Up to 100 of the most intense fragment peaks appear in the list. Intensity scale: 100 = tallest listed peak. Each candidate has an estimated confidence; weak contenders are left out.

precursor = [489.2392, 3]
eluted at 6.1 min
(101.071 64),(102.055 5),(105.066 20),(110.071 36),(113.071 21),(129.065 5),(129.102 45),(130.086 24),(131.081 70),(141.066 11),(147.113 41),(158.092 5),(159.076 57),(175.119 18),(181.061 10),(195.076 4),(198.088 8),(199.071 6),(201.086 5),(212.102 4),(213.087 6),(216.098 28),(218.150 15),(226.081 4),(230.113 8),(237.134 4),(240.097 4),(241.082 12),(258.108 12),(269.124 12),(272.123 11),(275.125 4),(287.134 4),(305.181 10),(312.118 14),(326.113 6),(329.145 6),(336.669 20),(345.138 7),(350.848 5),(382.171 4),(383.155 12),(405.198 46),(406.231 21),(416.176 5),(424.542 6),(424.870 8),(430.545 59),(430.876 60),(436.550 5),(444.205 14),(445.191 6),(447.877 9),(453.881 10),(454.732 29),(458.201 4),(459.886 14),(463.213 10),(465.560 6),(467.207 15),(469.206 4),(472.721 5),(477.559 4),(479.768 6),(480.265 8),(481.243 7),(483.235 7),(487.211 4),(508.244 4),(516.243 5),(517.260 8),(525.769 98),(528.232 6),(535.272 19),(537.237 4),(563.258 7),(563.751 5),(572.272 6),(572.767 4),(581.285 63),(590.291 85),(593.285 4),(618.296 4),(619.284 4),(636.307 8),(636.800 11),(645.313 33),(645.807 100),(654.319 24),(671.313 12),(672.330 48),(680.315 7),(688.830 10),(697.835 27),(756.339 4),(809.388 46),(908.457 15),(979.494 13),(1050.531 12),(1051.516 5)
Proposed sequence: ASQEAAVHHETSAK - 0.99
Modifications: none | Molecular formula: C60H96N20O23 | Theoretical neutral mass: 1464.6957 Da | Matched intensity: 72% | Cleavages seen: 13 of 13 | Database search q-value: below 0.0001 | Measured neutral mass: 1464.696 Da | Order taken from the database: none
Labelled peaks: 147.113 y1+; 218.150 y2+; 305.181 y3+; 406.231 y4+; 535.272 y5+; 672.330 y6+; 336.669 y6++; 809.388 y7+; 405.198 y7++; 908.457 y8+; 454.732 y8++; 979.494 y9+; 1050.531 y10+; 525.769 y10++; 590.291 y11++; 654.319 y12++; 436.550 y12+++; 697.835 y13++; 465.560 y13+++; 159.076 b2+; 287.134 b3+; 416.176 b4+; 487.211 b5+; 129.102 y1-H2O+; 130.086 y1-NH3+; 517.260 y5-H2O+; 481.243 y9-H2O++; 581.285 y11-H2O++; 645.313 y12-H2O++; 645.807 y12-NH3++; 688.830 y13-H2O++; 141.066 b2-H2O+; 269.124 b3-H2O+; 469.206 b5-H2O+; 131.081 a2+; 483.235 parent-H2O+++; 198.088 int. SQ-H2O; 201.086 int. EA; 216.098 int. SQ; 230.113 int. QE-CO; 237.134 int. VH; 240.097 int. QE-H2O; 258.108 int. QE; 272.123 int. EAA; 275.125 int. HH; 329.145 int. QEA; 345.138 int. SQE; 101.071 imm Q; 102.055 imm E; 110.071 imm H

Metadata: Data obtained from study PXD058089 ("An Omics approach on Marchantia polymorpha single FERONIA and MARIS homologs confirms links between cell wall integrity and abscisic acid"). Material from Marchantia polymorpha was analysed. The sample: run type: fraction series; material: thallus with rhizoids; pooled conditions: Tak-1, Tak-2, Mpfer-1, Mpmri-1; extract: strong cation exchange fractionation; fraction: SCX fraction 8. Protease used: trypsin. The measurements used Q Exactive Plus as the mass spectrometer and HCD for fragmentation.